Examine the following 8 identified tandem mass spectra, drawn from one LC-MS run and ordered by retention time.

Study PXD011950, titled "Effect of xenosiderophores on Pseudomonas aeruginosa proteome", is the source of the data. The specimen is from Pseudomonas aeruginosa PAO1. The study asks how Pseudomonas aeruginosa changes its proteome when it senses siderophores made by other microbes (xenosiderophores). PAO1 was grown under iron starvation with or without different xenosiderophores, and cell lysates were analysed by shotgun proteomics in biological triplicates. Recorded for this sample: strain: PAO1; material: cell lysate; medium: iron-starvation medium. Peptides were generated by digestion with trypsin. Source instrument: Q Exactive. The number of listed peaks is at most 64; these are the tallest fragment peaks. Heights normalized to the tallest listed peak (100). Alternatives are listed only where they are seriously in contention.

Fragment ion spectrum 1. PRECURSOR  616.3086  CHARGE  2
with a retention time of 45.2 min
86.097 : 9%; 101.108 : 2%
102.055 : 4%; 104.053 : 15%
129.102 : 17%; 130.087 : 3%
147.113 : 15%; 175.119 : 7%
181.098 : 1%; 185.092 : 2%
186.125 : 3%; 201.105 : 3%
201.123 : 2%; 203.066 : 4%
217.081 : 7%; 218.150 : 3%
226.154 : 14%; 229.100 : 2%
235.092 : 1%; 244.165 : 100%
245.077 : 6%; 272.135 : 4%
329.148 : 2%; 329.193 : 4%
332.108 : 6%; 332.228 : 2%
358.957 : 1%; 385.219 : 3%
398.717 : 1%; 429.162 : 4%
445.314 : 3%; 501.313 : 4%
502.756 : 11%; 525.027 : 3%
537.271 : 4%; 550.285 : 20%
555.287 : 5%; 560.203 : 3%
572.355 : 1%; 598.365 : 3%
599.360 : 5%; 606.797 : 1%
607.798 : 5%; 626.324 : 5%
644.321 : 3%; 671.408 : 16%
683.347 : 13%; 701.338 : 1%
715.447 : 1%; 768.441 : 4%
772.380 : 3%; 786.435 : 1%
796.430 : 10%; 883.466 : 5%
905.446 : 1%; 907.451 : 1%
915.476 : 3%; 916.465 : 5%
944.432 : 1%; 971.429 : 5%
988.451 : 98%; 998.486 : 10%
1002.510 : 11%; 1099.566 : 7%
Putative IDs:
#1 NRELMGATDPK: 0.85
Calculated mass: 1230.6027 Da | Bond coverage: 5 of 10 | From protein: Nucleoside diphosphate kinase (ndk, Q59636)
Explained peaks: L/I immonium 86.097, K immonium 101.108, E immonium 102.055, M immonium 104.053, y1-H2O 129.102, y1-NH3 130.087, y1 147.113, int(TD) 217.081, y2-H2O 226.154, y2 244.165, y10-H2O^2 550.285, prec-NH3^2 607.798, b5 644.321, b6 701.338, b7 772.380, y9-NH3 944.432, b9-NH3 971.429, b9 988.451, y10-H2O 1099.566
Another precursor seems to contribute: MPSEDPELGKK/2 at m/z 615.81, with b2 229.100, y3 332.228, y4 445.314, b5 560.203, y6 671.408, y7 786.435, y8 915.476, y9 1002.510

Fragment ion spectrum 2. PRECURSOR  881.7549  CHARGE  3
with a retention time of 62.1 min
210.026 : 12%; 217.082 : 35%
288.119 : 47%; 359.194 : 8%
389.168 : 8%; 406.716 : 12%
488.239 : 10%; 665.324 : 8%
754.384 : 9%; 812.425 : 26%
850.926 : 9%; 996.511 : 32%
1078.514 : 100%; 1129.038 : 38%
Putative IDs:
#1 SEAVTPQDDARTSTSTPSPVAPDASR: 0.90
Calculated mass: 2642.2420 Da | Bond coverage: 7 of 25 | From protein: Heme biosynthesis operon protein HemX (PA5258, Q9HTT7)
Explained peaks: b2 217.082, b3 288.119, y8^2 406.716, b5 488.239, y8 812.425, y17^2 850.926, y10 996.511, y21^2 1078.514, y22^2 1129.038

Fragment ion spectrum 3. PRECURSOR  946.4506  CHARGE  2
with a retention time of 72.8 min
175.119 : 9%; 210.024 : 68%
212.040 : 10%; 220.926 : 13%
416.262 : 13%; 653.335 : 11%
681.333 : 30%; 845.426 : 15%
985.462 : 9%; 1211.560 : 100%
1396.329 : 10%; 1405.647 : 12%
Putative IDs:
#1 SDVGKGHPEYYQDVAAR: 0.90
Calculated mass: 1890.8860 Da | Bond coverage: 6 of 16 | From protein: Cysteine synthase B (PA0399, Q9I6A1)
Explained peaks: y1 175.119, y4 416.262, a7 653.335, b7 681.333, y15^2 845.426, y8 985.462, y10 1211.560, y12 1405.647

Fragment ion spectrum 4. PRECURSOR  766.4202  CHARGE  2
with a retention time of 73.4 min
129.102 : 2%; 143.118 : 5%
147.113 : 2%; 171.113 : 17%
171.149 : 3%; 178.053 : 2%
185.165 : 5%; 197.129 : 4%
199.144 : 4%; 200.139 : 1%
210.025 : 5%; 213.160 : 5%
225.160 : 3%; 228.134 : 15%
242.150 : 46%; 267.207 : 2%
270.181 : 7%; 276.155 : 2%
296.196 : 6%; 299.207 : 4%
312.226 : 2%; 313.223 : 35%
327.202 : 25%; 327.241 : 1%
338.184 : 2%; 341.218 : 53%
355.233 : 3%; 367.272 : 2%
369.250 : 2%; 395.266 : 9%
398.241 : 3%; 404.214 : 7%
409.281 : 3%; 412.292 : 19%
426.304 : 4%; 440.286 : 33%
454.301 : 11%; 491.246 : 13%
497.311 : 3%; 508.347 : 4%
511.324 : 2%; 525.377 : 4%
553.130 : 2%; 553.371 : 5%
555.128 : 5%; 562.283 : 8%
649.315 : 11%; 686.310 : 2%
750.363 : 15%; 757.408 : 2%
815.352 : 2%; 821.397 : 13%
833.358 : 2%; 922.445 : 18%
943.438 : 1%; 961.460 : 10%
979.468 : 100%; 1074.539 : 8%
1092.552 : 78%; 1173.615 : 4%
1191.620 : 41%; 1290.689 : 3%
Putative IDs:
#1 LGAVVIGTATSASGAEK: 0.99
Calculated mass: 1530.8253 Da | Bond coverage: 14 of 16 | From protein: 3-oxoacyl-[acyl-carrier-protein] reductase FabG (fabG, O54438)
Explained peaks: y1-H2O 129.102, a2 143.118, y1 147.113, b2 171.113, int(VV-CO) 171.149, int(VI-CO) 185.165, int(VV) 199.144, int(VI) 213.160, int(GAV) 228.134, b3 242.150, int(AVV) 270.181, y2 276.155, int(VVI) 312.226, a4 313.223, int(GAVV) 327.202, b4 341.218, int(VVIG) 369.250, y4 404.214, a5 412.292, b5 440.286, y5 491.246, a6 525.377, b6 553.371, y6 562.283, y7 649.315, y8 750.363, prec-H2O^2 757.408, y9 821.397, y10 922.445, y11-H2O 961.460, y11 979.468, y12-H2O 1074.539, y12 1092.552, y13-H2O 1173.615, y13 1191.620, y14 1290.689

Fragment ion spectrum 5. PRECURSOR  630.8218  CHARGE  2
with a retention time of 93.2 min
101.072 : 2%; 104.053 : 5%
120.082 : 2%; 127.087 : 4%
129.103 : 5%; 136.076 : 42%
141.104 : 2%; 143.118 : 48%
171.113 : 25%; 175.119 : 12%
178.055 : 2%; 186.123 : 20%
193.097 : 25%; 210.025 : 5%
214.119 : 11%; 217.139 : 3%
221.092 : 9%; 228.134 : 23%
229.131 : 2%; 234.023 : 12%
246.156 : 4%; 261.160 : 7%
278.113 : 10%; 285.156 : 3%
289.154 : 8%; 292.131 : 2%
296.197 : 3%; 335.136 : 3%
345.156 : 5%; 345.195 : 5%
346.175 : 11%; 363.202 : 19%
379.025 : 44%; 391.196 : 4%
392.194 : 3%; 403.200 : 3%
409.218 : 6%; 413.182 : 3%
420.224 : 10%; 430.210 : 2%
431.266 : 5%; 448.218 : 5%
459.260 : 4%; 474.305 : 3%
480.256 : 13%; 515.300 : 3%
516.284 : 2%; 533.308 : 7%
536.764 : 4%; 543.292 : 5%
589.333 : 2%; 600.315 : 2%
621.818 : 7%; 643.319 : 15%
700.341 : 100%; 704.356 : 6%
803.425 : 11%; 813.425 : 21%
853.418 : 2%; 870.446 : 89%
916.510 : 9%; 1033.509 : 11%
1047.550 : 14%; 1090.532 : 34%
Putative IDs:
#1 GLGYGIGYAYAR: 0.99
Calculated mass: 1259.6299 Da | Bond coverage: 10 of 11 | From protein: Acyl-homoserine lactone acylase PvdQ (pvdQ, Q9I194)
Explained peaks: Y immonium 136.076, a2 143.118, b2 171.113, y1 175.119, int(GY-CO) 193.097, int(GY) 221.092, b3 228.134, y2-NH3 229.131, y2 246.156, int(GYG) 278.113, int(GYA) 292.131, a4 363.202, b4 391.196, y3-NH3 392.194, y3 409.218, a5 420.224, b5-H2O 430.210, b5 448.218, y4 480.256, b6-H2O 543.292, b7-H2O 600.315, prec-H2O^2 621.818, y5 643.319, y6 700.341, y7 813.425, y8-NH3 853.418, y8 870.446, y9 1033.509, y10 1090.532
Another precursor seems to contribute: NVMLVDDSIVR/2 at m/z 630.83, with b2 214.119, b3 345.156, y4 474.305, y5 589.333, y6 704.356, y7 803.425, y8 916.510, y9 1047.550

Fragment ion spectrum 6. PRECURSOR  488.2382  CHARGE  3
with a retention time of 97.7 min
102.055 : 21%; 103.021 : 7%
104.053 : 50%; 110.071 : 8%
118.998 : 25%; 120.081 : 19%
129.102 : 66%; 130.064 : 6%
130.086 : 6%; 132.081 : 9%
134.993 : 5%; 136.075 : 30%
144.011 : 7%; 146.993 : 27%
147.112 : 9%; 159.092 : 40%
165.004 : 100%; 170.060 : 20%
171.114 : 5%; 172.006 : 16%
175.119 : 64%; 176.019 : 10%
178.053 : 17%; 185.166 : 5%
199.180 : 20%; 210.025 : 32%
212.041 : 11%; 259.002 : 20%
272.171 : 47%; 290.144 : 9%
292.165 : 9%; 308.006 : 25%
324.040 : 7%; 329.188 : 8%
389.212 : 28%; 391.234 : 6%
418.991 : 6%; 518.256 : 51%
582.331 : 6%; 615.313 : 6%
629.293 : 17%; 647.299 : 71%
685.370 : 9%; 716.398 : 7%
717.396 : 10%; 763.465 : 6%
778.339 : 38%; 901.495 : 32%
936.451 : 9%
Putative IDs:
#1 WKQELMEEVDR: 0.99
Calculated mass: 1461.6922 Da | Bond coverage: 6 of 10 | From protein: RNA polymerase-binding transcription factor DksA (dksA, G3XD14)
Explained peaks: E immonium 102.055, M immonium 104.053, W immonium 159.092, y1 175.119, y2 290.144, y3 389.212, y4 518.256, y5-H2O 629.293, y5 647.299, b5 685.370, y6 778.339

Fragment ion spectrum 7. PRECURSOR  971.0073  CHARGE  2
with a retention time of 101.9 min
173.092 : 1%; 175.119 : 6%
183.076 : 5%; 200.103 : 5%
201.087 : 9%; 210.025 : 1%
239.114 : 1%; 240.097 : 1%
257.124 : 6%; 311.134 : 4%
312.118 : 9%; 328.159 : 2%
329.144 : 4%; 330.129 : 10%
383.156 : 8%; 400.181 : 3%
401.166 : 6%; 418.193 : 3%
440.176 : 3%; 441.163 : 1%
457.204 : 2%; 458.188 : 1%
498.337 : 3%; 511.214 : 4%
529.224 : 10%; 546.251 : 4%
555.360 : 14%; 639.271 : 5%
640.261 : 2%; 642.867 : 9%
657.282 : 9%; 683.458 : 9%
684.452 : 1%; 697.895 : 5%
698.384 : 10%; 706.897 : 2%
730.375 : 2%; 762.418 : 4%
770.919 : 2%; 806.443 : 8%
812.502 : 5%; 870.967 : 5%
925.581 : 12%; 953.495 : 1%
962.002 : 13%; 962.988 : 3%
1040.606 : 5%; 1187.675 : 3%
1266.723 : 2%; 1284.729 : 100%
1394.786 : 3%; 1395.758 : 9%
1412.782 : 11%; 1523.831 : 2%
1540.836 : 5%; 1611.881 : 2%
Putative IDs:
#1 EAEAQQPFDLEKGPLLR: 0.99
Calculated mass: 1940.0003 Da | Bond coverage: 13 of 16 | From protein: PvdL (pvdL, Q9I157)
Explained peaks: a2 173.092, y1 175.119, b2-H2O 183.076, int(AQ) 200.103, b2 201.087, int(QQ) 257.124, int(EAQ-H2O) 311.134, b3-H2O 312.118, int(AQQ) 328.159, int(EAQ) 329.144, b3 330.129, b4-H2O 383.156, int(AEAQ) 400.181, b4 401.166, int(EAQQ) 457.204, y4 498.337, b5-H2O 511.214, b5 529.224, y5 555.360, b6-H2O 639.271, b6-NH3 640.261, y11^2 642.867, b6 657.282, y6 683.458, y12-H2O^2 697.895, y12-NH3^2 698.384, y12^2 706.897, int(PFDLEK) 730.375, y13-NH3^2 762.418, y13^2 770.919, y14^2 806.443, y7 812.502, y15^2 870.967, y8 925.581, prec-H2O^2 962.002, y9 1040.606, y10 1187.675, y11-H2O 1266.723, y11 1284.729, y12-H2O 1394.786, y12-NH3 1395.758, y12 1412.782, y13-NH3 1523.831, y13 1540.836, y14 1611.881

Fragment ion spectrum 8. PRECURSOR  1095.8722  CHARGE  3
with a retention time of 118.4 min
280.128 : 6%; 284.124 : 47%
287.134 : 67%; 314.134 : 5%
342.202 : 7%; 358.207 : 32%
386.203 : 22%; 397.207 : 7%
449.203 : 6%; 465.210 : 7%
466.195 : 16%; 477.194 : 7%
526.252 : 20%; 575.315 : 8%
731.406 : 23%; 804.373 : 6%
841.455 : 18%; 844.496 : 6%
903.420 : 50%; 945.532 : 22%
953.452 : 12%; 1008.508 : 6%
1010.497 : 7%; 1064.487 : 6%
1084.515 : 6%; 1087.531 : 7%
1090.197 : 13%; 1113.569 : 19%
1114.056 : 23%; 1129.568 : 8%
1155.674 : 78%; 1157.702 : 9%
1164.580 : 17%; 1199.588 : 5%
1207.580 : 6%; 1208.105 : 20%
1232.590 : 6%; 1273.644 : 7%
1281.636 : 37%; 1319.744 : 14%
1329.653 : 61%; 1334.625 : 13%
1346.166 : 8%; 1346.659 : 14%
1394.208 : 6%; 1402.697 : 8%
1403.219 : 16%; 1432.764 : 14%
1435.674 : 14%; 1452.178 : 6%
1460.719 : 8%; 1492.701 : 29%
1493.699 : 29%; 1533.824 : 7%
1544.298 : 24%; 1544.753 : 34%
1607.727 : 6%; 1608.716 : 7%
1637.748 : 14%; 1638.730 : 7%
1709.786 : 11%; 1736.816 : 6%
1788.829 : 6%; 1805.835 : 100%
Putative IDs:
#1 QAPADLEFSTPSNHEQTNYPLTLGVTLGER: 0.90
Calculated mass: 3284.5949 Da | Bond coverage: 9 of 29 | From protein: Probable non-ribosomal peptide synthetase (PA2402, Q9I179)
Explained peaks: b3-NH3 280.128, int(PAD) 284.124, y2-NH3 287.134, int(PADL) 397.207, b5-H2O 465.210, b5-NH3 466.195, int(PADLE) 526.252, y5 575.315, y7 731.406, y8 844.496, y9 945.532, prec-NH3^3 1090.197, y20^2 1113.569, y11 1155.674, y22^2 1207.580, y13 1432.764, y14 1533.824, b15-NH3 1607.727